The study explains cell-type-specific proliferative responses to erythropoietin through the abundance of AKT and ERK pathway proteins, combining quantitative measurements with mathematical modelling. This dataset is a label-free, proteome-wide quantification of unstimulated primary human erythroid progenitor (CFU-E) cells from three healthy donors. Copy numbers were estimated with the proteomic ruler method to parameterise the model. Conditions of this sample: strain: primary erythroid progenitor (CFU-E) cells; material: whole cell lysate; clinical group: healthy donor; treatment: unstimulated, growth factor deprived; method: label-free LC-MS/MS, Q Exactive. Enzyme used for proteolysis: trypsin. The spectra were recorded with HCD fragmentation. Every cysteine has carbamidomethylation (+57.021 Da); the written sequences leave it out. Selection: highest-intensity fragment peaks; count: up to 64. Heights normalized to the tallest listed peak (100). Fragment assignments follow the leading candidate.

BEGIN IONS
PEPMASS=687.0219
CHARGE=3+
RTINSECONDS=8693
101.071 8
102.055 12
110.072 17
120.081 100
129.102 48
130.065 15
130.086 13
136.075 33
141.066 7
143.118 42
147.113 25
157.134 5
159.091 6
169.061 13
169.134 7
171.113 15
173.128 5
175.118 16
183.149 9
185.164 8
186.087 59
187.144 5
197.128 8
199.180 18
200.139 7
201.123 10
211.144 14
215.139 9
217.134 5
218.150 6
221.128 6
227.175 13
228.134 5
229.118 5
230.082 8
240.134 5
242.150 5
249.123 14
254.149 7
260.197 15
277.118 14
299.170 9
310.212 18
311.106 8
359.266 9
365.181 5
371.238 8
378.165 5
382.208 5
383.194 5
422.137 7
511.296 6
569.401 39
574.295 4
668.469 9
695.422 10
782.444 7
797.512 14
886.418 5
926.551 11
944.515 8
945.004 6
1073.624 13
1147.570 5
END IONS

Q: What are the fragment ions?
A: 147.11 y1 +K | 260.20 y2 +I | 359.27 y3 +V | 569.40 y5 +PI | 668.47 y6 +V | 797.51 y7 +E | 926.55 y8 +E | 1073.62 y9 +F | 186.09 b2 +AN | 299.17 b3 +I | 129.10 y1-H2O | 130.09 y1-NH3 | 169.06 b2-NH3 | 382.21 b4-H2O | 383.19 b4-NH3 | 169.13 int. VP-CO | 183.15 int. PI-CO | 187.14 int. IT-CO | 197.13 int. VP | 200.14 int. NI-CO | 201.12 int. EV-CO | 211.14 int. PI | 215.14 int. IT | 221.13 int. TF-CO | 228.13 int. NI | 229.12 int. EV | 249.12 int. TF | 277.12 int. FE | 310.21 int. VPI | 311.11 int. YM(ox) | 378.17 int. TFE | 102.06 imm(E) | 120.08 imm(F) | 136.08 imm(Y)

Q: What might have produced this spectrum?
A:
1. ANITFEYM(ox)FEEVPIVIK 99%